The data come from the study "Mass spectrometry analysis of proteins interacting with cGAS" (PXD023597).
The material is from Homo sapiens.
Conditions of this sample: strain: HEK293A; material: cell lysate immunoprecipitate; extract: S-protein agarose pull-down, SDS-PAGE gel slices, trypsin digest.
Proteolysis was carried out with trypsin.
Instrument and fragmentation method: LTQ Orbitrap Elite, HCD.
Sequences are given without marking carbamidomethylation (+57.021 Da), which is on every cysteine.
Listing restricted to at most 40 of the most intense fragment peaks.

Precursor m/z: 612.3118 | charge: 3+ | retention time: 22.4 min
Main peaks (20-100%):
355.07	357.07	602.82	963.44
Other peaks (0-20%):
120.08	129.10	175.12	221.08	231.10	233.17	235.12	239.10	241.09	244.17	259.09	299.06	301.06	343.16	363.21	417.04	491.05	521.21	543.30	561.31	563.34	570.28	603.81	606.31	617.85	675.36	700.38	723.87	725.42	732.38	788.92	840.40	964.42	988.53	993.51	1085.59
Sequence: EEINDIKDTDVIM[Oxidation]KR, probability 0.99
Modified residues: oxidation on M13; Elemental formula: C76H131N21O29S; Monoisotopic mass: 1833.9142 Da; Backbone bonds with an ion: 8 of 14; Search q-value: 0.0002; Protein match: Cyclic GMP-AMP synthase (CGAS, Q8N884); Protein's organism: Homo sapiens; Order not shown by the fragments: D8-V11, I12-K14
What each peak is: y1 (175.12), a2 (231.10), b2-H2O (241.09), b2 (259.09), internal-IND (343.16), y9++ (561.31), y4 (563.34), parent-H2O+++ (606.31), y10++ (617.85), y11++ (675.36), y12-CH4SO++ (700.38), y12-NH3++ (723.87), y12++ (732.38), y13++ (788.92), y8 (993.51)